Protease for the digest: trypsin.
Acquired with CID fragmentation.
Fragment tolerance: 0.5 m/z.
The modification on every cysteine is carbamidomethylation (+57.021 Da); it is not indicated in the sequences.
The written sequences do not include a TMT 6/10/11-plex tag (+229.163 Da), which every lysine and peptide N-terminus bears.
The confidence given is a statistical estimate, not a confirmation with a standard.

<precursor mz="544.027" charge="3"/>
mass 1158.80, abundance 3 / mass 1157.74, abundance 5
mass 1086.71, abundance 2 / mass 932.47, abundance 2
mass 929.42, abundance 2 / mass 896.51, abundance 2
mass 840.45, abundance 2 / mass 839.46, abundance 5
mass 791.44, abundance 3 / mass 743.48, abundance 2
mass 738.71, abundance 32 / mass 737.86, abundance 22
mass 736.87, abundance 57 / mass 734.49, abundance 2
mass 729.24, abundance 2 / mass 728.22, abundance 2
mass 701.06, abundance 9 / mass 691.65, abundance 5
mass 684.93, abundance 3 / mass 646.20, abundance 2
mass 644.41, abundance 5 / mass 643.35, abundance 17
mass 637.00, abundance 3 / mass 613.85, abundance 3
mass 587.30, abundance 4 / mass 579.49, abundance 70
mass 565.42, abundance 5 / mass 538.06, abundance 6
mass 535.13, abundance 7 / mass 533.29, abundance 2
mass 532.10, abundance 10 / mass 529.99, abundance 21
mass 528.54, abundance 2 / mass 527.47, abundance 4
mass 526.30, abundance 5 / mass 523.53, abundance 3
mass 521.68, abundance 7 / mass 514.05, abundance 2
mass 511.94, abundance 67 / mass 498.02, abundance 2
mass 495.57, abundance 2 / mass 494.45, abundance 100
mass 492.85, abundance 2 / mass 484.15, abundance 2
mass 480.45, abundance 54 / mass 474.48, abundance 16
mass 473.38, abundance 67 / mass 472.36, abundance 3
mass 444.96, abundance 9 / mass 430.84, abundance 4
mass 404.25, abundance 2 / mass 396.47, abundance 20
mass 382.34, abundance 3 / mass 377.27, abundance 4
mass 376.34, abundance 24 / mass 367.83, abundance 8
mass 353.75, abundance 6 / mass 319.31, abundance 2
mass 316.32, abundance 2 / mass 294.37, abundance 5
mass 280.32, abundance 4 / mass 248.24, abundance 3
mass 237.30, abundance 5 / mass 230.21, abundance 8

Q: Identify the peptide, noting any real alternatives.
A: KFGPVVAPK - 99%

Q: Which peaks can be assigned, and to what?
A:
b1++: 294.37
b2++: 367.83
y1: 376.34
y1 isotope: 377.27
b3++: 396.47
b4++: 444.96
y2: 473.38
y2 isotope: 474.48
b5++: 494.45
b7++: 579.49
b1: 587.30
y4: 643.35
y4 isotope: 644.41
b2: 734.49
b3: 791.44
y6: 839.46
y6 isotope: 840.45
y7: 896.51
b6: 1086.71
b7: 1157.74
b7 isotope: 1158.80

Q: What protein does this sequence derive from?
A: Zyxin (ZYX, Q15942), residues 25 to 33.

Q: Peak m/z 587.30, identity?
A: The peak at m/z 587.30 belongs to b1, i.e. the first residue (K), charge 1+.

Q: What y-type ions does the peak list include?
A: y1, y2, y4, y6 and y7.